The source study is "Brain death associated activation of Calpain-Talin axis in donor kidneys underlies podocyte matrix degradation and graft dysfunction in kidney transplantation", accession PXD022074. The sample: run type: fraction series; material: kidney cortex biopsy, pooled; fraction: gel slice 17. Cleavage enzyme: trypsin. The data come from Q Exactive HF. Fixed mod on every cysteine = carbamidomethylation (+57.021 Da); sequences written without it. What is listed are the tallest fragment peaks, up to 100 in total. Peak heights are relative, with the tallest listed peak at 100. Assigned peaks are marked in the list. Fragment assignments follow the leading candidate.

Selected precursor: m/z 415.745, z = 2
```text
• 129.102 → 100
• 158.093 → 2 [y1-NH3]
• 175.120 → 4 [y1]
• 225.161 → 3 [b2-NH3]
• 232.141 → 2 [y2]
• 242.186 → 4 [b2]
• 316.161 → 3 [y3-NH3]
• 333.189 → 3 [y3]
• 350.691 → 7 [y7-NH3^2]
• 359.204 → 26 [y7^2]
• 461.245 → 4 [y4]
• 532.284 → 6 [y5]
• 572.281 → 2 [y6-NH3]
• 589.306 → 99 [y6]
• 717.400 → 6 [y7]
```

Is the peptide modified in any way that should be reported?
No.

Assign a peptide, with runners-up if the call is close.
LKGAQTGR (confident, 99%)